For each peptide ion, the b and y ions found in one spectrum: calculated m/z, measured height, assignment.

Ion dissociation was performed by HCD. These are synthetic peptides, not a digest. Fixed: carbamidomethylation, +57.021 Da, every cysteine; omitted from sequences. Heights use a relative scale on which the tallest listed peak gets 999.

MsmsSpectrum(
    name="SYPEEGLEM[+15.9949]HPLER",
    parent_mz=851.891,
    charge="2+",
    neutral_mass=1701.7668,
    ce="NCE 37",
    mz_array=np.array([175.119,251.103,304.162,348.155,417.246,464.221,514.298,549.274,613.795,651.357,678.317,700.314,726.843,798.393,927.435,1040.519,1097.541,1226.583,1355.626,1452.679]),
    intensity_array=np.array([290,100,100,20,60,20,999,40,40,430,20,20,160,150,190,70,210,140,70,50]),
    annotation=["y1","b2","y2","b3","y3","y7++","y4","y9++","y10++","y5","y11++","b12++","y12++","y6","y7","y8","y9","y10","y11","y12"]
)

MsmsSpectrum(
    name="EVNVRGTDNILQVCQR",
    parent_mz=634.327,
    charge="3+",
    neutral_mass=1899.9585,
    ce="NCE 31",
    mz_array=np.array([175.119,229.118,303.178,343.161,345.671,402.213,436.217,463.208,493.239,549.781,562.277,690.335,730.375,756.400,779.910,803.419,836.931,871.427,916.503,985.470,1098.554,1211.638,1339.696]),
    intensity_array=np.array([90,50,60,20,20,20,10,320,50,60,519,999,20,20,20,599,190,160,30,569,240,90,20]),
    annotation=["y1","b2","y2","b3","y5++","y6++","b8++","y3","b9++","b10++","y4","y5","y12++","b7","y13++","y6","y14++","b8","y7","b9","b10","b11","b12"]
)

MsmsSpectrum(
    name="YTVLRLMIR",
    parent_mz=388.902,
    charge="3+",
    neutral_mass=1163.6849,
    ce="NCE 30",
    mz_array=np.array([175.119,265.118,288.203,344.718,401.260,419.243,450.794,501.318,532.328]),
    intensity_array=np.array([150,30,20,40,180,30,649,999,70]),
    annotation=["y1","b2","y2","y5++","y6++","y3","y7++","y8++","y4"]
)

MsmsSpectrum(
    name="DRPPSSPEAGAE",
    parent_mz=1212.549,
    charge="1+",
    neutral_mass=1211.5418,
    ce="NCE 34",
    mz_array=np.array([272.135,347.156,553.273,573.251,640.305,660.284,844.368,866.400,937.437,941.421,994.459,1065.496,1097.522]),
    intensity_array=np.array([90,20,70,260,100,60,50,320,30,939,30,120,999]),
    annotation=["b2","y4","b5","y6","b6","y7","y9","b8","b9","y10","b10","b11","y11"]
)

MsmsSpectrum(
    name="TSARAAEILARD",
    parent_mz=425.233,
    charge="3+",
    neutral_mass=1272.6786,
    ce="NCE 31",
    mz_array=np.array([189.087,237.637,279.653,290.146,361.183,416.225,474.267,487.262,507.788,543.307,558.299,586.823,687.342,716.394,787.431,800.426,858.468]),
    intensity_array=np.array([70,40,30,40,529,30,869,30,40,619,180,999,799,100,50,160,60]),
    annotation=["b2","y4++","b6++","y2","y3","b4","y4","b5","y9++","y10++","b6","y11++","b7","y6","y7","b8","y8"]
)

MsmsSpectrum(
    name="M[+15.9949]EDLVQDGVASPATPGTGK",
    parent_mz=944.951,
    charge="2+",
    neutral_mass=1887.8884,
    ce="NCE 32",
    mz_array=np.array([147.113,204.134,277.085,305.182,362.203,392.112,459.256,505.196,560.304,604.265,631.341,728.394,732.323,815.426,847.350,886.463,904.372,985.531,1003.440,1042.553,1074.477,1157.580,1285.638,1384.707,1497.791]),
    intensity_array=np.array([10,40,190,40,40,509,999,370,150,130,20,420,30,200,20,210,20,30,20,130,10,120,130,70,10]),
    annotation=["y1","y2","b2","y3","y4","b3","y5","b4","y6","b5","y7","y8","b6","y9","b7","y10","b8","y11","b9","y12","b10","y13","y14","y15","y16"]
)

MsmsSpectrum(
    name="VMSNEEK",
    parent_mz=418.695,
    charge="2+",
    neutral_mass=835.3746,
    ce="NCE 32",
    mz_array=np.array([147.113,231.116,276.155,405.198,519.241,606.273,737.313]),
    intensity_array=np.array([320,90,240,80,90,999,589]),
    annotation=["y1","b2","y2","y3","y4","y5","y6"]
)

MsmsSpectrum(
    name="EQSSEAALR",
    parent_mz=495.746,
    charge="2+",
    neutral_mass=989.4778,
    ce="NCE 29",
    mz_array=np.array([175.119,258.108,288.203,323.680,359.240,430.277,431.225,559.320,646.352,733.384,861.442]),
    intensity_array=np.array([190,110,150,20,240,529,20,330,350,999,300]),
    annotation=["y1","b2","y2","y6++","y3","y4","y8++","y5","y6","y7","y8"]
)

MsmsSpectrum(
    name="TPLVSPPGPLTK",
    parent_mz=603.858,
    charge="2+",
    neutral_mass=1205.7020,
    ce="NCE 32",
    mz_array=np.array([147.113,199.108,248.160,312.192,355.216,398.732,411.260,458.297,498.292,515.319,553.334,595.345,612.372,709.424,749.419,796.456,895.525,959.556,1008.609]),
    intensity_array=np.array([50,290,70,649,60,20,240,80,120,60,160,40,250,979,30,999,380,20,230]),
    annotation=["y1","b2","y2","b3","y7++","y8++","b4","y4","b5","y5","y11++","b6","y6","y7","b8","y8","y9","b10","y10"]
)

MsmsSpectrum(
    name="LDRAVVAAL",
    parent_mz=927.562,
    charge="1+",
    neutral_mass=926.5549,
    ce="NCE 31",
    mz_array=np.array([229.118,385.219,555.325,654.393,699.451,725.430,796.468,814.478]),
    intensity_array=np.array([60,260,120,110,819,130,230,999]),
    annotation=["b2","b3","b5","b6","y7","b7","b8","y8"]
)

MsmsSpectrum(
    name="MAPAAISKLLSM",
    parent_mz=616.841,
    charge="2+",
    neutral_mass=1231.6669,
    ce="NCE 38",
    mz_array=np.array([150.058,203.085,237.090,300.138,350.174,371.175,442.212,463.258,515.802,555.296,591.353,678.385,791.470,862.507,883.507,933.544,1030.597]),
    intensity_array=np.array([655,379,999,224,69,138,138,52,344,52,207,482,172,258,69,207,34]),
    annotation=["y1","b2","y2","b3","y3","b4","b5","y4","y10++","b6","y5","y6","y7","y8","b9","y9","y10"]
)

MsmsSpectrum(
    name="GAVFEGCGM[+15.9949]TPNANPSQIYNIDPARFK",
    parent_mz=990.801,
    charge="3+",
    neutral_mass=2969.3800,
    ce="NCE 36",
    mz_array=np.array([129.066,228.134,294.181,450.282,618.372,733.399,774.912,846.483,960.526,1123.589,1236.674,1364.732,1451.764,1548.817,1944.993]),
    intensity_array=np.array([20,230,10,20,999,90,10,30,100,170,80,20,10,130,30]),
    annotation=["b2","b3","y2","y3","y5","y6","y13++","y7","y8","y9","y10","y11","y12","y13","y17"]
)